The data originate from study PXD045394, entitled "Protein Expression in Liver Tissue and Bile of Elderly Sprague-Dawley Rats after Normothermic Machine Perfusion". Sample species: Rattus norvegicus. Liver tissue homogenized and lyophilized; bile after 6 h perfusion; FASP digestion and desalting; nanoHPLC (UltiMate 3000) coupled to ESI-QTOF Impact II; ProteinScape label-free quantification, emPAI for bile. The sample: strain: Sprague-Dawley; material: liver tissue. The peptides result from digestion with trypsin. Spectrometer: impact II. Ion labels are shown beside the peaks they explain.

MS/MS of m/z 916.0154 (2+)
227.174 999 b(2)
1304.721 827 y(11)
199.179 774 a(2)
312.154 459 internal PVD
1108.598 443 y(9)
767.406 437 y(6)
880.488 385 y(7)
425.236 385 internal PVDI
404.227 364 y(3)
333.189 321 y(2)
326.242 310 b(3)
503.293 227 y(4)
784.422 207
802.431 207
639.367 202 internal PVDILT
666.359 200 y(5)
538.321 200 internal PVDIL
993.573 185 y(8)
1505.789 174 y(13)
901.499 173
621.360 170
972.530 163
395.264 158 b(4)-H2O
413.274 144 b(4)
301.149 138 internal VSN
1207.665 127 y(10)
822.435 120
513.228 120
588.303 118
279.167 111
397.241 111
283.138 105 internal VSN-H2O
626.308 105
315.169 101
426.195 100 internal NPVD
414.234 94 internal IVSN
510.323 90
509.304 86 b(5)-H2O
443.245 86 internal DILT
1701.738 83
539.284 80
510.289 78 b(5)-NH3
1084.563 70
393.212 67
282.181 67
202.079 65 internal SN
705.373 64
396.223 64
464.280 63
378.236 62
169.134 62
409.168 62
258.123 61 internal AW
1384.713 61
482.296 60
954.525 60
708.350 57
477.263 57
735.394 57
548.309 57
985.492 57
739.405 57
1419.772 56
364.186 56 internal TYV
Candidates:
* LIVSNPVDILTYVAWK | 80%
* IIVSNPVDILTYVAWK | 20%
Leucine and isoleucine cannot be told apart here.